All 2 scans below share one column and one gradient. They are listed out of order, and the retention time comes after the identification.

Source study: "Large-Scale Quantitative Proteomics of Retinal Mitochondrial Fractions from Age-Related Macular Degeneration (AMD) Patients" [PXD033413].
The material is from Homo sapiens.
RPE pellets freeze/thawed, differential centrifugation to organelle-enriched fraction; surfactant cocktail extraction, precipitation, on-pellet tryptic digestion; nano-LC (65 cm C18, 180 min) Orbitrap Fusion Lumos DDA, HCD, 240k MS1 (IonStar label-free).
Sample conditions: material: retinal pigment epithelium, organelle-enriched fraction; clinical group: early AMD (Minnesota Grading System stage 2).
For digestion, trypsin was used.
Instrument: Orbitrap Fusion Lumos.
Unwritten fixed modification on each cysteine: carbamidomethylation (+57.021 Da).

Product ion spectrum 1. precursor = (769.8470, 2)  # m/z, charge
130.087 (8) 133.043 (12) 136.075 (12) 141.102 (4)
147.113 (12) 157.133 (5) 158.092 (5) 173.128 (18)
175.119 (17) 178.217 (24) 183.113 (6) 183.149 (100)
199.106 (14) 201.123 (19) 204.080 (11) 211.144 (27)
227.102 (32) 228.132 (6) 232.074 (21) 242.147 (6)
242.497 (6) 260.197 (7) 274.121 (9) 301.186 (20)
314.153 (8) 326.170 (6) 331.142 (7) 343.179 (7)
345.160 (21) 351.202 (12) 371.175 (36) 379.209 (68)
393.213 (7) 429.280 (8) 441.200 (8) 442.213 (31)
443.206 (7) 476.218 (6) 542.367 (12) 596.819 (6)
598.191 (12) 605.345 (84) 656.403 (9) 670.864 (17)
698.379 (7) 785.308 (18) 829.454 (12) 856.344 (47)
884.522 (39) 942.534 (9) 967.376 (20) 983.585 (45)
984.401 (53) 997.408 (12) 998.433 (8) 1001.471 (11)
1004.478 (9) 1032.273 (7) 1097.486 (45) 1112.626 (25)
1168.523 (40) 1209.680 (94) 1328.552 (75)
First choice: PICALQACMDGFR (secure, 99%)
Annotated peaks:
m/z 133.043: Imm-C(cam)
m/z 158.092: y1-NH3
m/z 175.119: y1
m/z 183.149: a2
m/z 204.080: int(CA-CO)
m/z 211.144: b2
m/z 232.074: int(CA)
m/z 274.121: int(IC)
m/z 343.179: a3
m/z 345.160: int(ICA)
m/z 371.175: b3
m/z 379.209: y3
m/z 442.213: b4
m/z 785.308: y6
m/z 856.344: y7
m/z 967.376: y8-NH3
m/z 984.401: y8
m/z 1097.486: y9
m/z 1168.523: y10
m/z 1328.552: y11
Retention time: 79.9 min

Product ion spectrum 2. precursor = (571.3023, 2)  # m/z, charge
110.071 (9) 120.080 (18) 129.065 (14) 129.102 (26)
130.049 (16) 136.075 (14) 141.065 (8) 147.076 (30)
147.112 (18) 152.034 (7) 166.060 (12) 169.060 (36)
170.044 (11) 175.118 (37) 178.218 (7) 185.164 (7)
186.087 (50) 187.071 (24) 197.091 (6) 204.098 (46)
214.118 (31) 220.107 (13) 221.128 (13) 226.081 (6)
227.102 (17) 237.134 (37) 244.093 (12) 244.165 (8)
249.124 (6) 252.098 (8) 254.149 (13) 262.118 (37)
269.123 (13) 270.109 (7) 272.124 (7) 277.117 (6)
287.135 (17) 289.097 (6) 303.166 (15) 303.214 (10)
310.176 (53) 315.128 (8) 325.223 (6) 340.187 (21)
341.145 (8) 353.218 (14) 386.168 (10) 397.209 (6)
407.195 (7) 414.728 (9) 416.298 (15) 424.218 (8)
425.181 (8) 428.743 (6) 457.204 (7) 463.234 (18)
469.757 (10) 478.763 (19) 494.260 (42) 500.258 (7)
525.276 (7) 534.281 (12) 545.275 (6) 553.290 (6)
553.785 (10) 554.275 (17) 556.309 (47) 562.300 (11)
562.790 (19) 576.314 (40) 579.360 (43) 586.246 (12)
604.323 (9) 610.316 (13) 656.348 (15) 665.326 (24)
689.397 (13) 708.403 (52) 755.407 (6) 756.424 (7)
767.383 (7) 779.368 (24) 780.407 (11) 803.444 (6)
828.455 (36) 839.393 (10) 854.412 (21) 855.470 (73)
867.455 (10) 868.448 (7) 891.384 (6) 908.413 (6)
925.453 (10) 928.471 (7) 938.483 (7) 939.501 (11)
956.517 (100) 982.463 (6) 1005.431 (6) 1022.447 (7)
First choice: GQTFEYLKR (secure, 99%)
Annotated peaks:
m/z 120.080: Imm-F
m/z 136.075: Imm-Y
m/z 169.060: b2-NH3
m/z 175.118: y1
m/z 186.087: b2
m/z 269.123: b3-H2O
m/z 270.109: b3-NH3
m/z 287.135: b3
m/z 303.214: y2
m/z 416.298: y3
m/z 469.757: y7-H2O^2+
m/z 478.763: y7^2+
m/z 534.281: y8-NH3^2+
m/z 562.300: precursor-H2O^2+
m/z 562.790: precursor-NH3^2+
m/z 579.360: y4
m/z 708.403: y5
m/z 839.393: b7
m/z 855.470: y6
m/z 939.501: y7-NH3
m/z 956.517: y7
Retention time: 33.1 min